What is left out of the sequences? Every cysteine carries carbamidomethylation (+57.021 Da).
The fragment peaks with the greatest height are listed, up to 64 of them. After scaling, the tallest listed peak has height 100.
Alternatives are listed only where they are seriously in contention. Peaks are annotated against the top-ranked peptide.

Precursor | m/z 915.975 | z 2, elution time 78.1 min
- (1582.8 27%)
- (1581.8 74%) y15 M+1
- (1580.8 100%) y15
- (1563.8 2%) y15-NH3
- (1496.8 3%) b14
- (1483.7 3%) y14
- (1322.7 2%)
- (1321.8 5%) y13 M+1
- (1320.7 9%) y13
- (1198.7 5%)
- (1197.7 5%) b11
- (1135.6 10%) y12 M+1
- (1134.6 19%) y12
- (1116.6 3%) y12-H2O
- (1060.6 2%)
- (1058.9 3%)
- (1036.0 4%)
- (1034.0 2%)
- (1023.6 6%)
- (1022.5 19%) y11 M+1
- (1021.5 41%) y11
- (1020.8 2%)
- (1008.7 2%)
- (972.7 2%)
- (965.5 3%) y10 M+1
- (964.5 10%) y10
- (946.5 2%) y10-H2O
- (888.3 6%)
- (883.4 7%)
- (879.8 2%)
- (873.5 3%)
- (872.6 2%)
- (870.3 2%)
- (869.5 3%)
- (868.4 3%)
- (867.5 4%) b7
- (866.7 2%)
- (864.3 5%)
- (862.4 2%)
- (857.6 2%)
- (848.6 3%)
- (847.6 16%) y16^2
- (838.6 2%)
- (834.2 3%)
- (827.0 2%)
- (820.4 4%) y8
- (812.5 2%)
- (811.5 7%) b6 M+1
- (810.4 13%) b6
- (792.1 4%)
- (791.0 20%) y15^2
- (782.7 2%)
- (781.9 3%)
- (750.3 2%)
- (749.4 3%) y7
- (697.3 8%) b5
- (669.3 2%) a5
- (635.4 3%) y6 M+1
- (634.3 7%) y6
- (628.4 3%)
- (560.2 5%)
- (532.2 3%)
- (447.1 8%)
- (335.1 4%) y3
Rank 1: HLPYWIGGSADLSVSTK, 99%
Mods: none
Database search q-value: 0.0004
Precursor neutral mass: 1829.935 Da

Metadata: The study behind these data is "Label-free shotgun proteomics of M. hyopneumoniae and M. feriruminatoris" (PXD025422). The study's record names Mesomycoplasma hyopneumoniae 232 and Mycoplasma feriruminatoris. The sample: strain: 232; material: cells; medium: Hayflick medium without glucose with 0.5% sodium pyruvate; time: 48 h growth. The digesting enzyme was trypsin. These are CID spectra acquired on LTQ Orbitrap Velos. Expect fragment mass errors of up to 0.5 m/z.